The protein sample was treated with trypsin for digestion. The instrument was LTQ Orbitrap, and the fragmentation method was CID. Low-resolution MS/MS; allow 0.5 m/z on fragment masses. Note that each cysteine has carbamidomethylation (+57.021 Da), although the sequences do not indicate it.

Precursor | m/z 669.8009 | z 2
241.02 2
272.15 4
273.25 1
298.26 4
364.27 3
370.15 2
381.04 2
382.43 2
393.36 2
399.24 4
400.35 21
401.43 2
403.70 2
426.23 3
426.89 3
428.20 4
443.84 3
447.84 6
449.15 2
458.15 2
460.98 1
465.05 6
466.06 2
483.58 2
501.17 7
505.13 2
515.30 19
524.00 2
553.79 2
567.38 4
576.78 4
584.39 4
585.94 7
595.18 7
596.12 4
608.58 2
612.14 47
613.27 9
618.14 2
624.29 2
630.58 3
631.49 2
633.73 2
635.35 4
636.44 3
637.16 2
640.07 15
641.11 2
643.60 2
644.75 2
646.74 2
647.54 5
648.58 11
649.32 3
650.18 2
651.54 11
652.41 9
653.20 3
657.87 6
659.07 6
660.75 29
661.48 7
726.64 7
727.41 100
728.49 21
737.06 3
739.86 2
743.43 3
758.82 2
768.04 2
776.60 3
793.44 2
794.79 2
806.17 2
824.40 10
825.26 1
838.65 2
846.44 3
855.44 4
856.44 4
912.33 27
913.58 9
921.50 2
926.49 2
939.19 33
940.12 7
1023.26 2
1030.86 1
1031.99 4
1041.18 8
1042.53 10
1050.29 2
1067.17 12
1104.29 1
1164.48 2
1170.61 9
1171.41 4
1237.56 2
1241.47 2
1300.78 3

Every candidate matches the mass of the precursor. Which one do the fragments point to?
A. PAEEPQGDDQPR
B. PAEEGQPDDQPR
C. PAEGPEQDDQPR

The answer is B, PAEEGQPDDQPR. The matched b and y ions number 17 for A, 20 for B and 15 for C.

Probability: 0.99
Assignments: 272.15 (y2), 298.26 (b3), 399.24 (a4), 400.35 (y3), 401.43 (y3 M+1), 515.30 (y4), 595.18 (b6-NH3), 612.14 (b6), 660.75 (parent-H2O++), 727.41 (y6), 728.49 (y6 M+1), 824.40 (b8), 825.26 (b8 M+1), 855.44 (y7), 912.33 (y8), 939.19 (b9), 940.12 (b9 M+1), 1050.29 (b10-NH3), 1067.17 (b10), 1170.61 (y10), 1241.47 (y11)